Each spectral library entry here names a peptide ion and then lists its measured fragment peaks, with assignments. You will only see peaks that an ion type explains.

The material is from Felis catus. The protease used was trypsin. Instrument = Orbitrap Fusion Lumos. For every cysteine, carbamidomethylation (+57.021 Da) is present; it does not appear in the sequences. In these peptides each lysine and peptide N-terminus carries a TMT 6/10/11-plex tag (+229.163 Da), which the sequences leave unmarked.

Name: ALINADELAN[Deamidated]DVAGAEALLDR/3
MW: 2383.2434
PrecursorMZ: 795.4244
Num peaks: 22
102.0546 9 immonium E
175.1183 29 y1
187.0706 8 internal AD
230.1696 16 intact tag
414.2906 16 b2
527.3745 25 b3
587.3476 12 y5
641.4178 34 b4
712.4539 16 b5
716.3888 9 y6
787.4314 10 y7
827.4811 44 b6
844.4496 62 y8
915.4859 74 y9
928.5246 7 a7
956.5225 100 b7
1014.5527 12 y10
1069.6042 13 b8
1129.5842 11 y11
1244.6073 16 y12
1315.6437 8 y13
1370.6920 8 b11
Chance of being right: 99%